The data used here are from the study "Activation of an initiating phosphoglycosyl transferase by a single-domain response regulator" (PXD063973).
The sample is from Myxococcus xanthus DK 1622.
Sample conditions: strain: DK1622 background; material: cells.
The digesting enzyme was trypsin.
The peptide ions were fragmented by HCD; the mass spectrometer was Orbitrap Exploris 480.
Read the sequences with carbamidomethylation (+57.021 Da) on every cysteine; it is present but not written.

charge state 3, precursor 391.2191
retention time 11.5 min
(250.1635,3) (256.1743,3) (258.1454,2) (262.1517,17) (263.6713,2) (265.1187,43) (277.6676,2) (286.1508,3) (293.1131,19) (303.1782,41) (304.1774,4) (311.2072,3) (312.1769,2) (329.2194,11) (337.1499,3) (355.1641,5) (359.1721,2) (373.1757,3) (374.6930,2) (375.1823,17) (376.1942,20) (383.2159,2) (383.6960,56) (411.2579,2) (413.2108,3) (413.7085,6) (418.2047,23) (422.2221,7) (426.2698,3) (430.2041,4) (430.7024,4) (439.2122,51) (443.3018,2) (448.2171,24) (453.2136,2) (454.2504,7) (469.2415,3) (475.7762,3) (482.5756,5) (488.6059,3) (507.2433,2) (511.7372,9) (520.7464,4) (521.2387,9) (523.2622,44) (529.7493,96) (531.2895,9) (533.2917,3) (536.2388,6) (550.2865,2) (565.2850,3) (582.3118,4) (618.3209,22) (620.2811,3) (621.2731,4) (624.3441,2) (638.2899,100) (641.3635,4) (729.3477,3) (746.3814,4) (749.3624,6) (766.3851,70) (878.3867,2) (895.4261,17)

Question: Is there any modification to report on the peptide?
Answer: No, there is none to report.

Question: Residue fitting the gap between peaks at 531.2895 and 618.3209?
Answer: With a residue mass of 87.0320, serine (S) matches the gap of 87.0314.

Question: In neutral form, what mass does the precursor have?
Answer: It is 1170.635 Da, since (m/z − 1.00728) × 3 gives that value.

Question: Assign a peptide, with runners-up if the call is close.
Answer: TKVPQSLDQR (almost certain, 99%)

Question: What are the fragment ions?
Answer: 277.6676: b5²⁺; 286.1508: y2-NH3; 303.1782: y2; 311.2072: b3-H2O; 312.1769: b6-H2O²⁺; 329.2194: b3; 413.2108: y7-H2O²⁺; 413.7085: y7-NH3²⁺; 418.2047: y3; 422.2221: y7²⁺; 426.2698: b4; 531.2895: y4; 618.3209: y5; 641.3635: b6; 729.3477: y6-NH3; 746.3814: y6
Likely also present: IYEKDFNSR (3+, m/z 391.20): 262.1517: y2; 376.1942: y3; 523.2622: y4; 638.2899: y5; 766.3851: y6; 895.4261: y7